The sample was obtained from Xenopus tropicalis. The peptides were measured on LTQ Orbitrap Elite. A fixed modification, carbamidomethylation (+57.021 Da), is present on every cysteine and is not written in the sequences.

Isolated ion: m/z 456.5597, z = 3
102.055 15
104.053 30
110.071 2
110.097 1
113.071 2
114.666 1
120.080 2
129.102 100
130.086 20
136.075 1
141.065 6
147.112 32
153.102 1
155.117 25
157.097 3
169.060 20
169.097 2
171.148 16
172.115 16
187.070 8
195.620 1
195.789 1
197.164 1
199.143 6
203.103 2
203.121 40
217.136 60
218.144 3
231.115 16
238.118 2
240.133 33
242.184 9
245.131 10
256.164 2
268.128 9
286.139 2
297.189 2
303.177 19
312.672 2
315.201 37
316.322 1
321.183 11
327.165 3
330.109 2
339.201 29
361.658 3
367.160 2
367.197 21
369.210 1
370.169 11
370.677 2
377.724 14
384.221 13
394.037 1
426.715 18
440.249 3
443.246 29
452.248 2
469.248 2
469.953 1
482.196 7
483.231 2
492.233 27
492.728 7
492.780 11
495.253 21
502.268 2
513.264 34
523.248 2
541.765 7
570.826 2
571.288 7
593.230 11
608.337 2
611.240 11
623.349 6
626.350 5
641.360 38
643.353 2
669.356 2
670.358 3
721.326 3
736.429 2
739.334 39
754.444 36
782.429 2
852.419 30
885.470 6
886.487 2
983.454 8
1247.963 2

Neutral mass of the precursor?
In daltons, 1366.657, from (m/z − 1.00728) × 3.

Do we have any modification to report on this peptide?
Yes. To report: phosphorylation on S9.

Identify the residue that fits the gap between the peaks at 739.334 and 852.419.
For a gap of 113.085, the match is leucine or isoleucine (L/I), with residue mass 113.084.

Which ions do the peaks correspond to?
y(1) at 147.11, y(3) at 315.20, y(4) at 482.20, y(5) at 611.24, y(6) at 739.33, y(6)++ at 370.17, y(7) at 852.42, y(7)++ at 426.72, y(8) at 983.45, y(8)++ at 492.23, y(9)++ at 541.77, b(2) at 187.07, b(3) at 286.14, y(1)-H2O at 129.10, y(1)-NH3 at 130.09, y(3)-H2O at 297.19, y(4)-H3PO4 at 384.22, y(5)-H3PO4 at 513.26, y(5)-H2O at 593.23, y(6)-H3PO4 at 641.36, y(6)-H2O at 721.33, y(6)-H3PO4++ at 321.18, y(6)-NH3++ at 361.66, y(7)-H3PO4 at 754.44, y(7)-H3PO4++ at 377.72, y(8)-H3PO4 at 885.47, y(8)-H3PO4++ at 443.25, y(8)-H2O++ at 483.23, y(9)-H3PO4++ at 492.78, y(11)-H3PO4++ at 570.83, b(2)-H2O at 169.06, b(3)-H2O at 268.13, b(4)-H2O at 367.20, a(1) at 102.06, internal GV at 157.10, internal PA at 169.10, internal VV-CO at 171.15, internal VV at 199.14, internal VM-CO at 203.12, internal ML-CO at 217.14, internal VM at 231.12, internal LK at 242.18, internal ML at 245.13, internal GVV at 256.16, internal MLKE at 502.27, Imm-M at 104.05, y(6)++ isotope at 370.68, y(8)++ isotope at 492.73, y(8)-H3PO4 isotope at 886.49

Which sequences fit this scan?
EGVVMLKES[+79.9663]PAK
How sure: confident, 99%

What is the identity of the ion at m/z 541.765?
m/z 541.765 is identified as y(9)++, representing the last 9 residues (VMLKESPAK), charge 2+.

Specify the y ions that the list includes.
y1, y3, y4, y5, y6, y7, y8 and y9.

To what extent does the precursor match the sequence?
The calculated m/z comes out at 456.5595, for an error of +0.4 ppm.

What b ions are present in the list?
b2 and b3.